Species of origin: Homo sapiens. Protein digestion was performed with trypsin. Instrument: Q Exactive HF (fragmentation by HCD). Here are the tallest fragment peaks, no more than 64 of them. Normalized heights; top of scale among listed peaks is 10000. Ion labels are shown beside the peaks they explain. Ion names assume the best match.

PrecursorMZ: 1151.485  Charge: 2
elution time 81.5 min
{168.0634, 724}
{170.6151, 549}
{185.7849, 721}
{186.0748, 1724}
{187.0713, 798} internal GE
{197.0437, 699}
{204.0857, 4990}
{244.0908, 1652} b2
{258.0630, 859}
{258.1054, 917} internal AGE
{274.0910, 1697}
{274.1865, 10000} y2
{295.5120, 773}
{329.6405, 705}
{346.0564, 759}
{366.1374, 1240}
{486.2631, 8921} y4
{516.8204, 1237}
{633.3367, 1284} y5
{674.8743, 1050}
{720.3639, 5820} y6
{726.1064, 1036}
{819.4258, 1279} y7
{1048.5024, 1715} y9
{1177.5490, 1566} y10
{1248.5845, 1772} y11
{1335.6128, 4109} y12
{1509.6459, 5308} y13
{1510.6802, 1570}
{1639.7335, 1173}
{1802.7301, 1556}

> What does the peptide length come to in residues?
Residue count: 20.

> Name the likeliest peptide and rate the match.
#1 DQAGEYEC[Propionamide]SAENDVSFPDVR (0.99)

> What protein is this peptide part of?
Neuronal growth regulator 1 (NEGR1, Q7Z3B1), residues 196 to 215.

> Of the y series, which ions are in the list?
y2, y4, y5, y6, y7, y9, y10, y11, y12 and y13.

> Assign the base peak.
The signal at m/z 274.1865 corresponds to y2, namely the last 2 residues (VR), charge 1+.